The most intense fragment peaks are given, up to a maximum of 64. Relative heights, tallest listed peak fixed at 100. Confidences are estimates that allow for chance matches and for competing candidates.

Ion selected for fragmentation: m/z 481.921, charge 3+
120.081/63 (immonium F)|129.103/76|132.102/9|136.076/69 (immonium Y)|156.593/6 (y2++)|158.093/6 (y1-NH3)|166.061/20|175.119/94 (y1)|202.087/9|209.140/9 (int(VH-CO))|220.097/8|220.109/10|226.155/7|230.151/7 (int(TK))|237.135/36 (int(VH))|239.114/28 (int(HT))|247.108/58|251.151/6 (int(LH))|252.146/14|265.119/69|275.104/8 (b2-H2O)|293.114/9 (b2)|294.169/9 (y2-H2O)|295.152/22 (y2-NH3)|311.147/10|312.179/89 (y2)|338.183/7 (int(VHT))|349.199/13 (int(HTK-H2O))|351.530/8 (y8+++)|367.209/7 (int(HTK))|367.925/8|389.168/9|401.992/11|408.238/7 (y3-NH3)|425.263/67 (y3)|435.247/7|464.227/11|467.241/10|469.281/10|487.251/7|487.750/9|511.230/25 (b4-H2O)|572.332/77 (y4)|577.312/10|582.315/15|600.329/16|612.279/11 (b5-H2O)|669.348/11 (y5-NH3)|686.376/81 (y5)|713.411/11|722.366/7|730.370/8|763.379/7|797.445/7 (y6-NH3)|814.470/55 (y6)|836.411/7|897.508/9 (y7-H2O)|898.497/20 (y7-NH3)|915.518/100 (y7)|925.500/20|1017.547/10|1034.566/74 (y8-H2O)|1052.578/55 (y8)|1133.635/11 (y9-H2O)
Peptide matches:
1. EYVHTKNFLHR, probability 50%
2. EYVHTKNFIHR, probability 50%
I/L variants: identical fragment masses.

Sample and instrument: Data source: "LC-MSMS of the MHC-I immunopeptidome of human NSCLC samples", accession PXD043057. The sample originates from Homo sapiens. The sample: material: lung tumor tissue; clinical group: non-small cell lung carcinoma; extract: MHC class I immunoprecipitation (W6/32), eluted peptides. No enzymatic digestion preceded the measurement of these peptides. What were the spectra measured on? orbitrap.